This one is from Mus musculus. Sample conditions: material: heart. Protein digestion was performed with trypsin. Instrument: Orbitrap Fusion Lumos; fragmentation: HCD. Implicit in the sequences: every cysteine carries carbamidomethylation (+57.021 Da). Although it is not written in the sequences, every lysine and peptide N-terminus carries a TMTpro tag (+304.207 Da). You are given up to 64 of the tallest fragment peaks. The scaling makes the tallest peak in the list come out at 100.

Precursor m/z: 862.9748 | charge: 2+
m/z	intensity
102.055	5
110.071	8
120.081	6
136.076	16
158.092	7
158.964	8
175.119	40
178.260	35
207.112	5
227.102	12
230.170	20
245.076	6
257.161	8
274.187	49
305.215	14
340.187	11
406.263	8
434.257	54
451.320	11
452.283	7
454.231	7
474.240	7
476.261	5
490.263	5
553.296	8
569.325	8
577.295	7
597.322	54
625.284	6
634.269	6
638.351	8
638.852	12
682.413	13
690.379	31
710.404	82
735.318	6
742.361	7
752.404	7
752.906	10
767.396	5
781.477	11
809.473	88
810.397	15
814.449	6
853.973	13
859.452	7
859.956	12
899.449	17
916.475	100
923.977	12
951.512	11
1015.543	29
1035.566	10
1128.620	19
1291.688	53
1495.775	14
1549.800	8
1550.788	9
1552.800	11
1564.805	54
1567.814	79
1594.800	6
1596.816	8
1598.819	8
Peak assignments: y(8) = 916.475, b(4) = 809.473, b(3) = 710.404, b(1) = 434.257, b(2) = 597.322, y(11) = 1291.688, y(2) = 274.187, y(1) = 175.119, y(6) = 690.379, y(9) = 1015.543, y(10) = 1128.620, y(8)-NH3 = 899.449, imm Y = 136.076, intact tag = 305.215, a(3) = 682.413, parent-H2O^2+ = 853.973, internal PE = 227.102, internal PEL = 340.187, a(4) = 781.477, b(6) = 1035.566, a(1) = 406.263, a(2) = 569.325, y(2)-NH3 = 257.161, y(5) = 577.295, y(1)-NH3 = 158.092, y(4) = 490.263, imm E = 102.055
Peptide call: EYLVPELSSEVR
How sure: secure
Modified residues: only the fixed ones
Theoretical neutral mass: 1723.9317 Da
Error: +1.9 ppm
Bond coverage: 9 of 11
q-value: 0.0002
Organism: Mus musculus
Observed mass: 1723.935 Da
Order taken from the database: P5-E6, S9-E10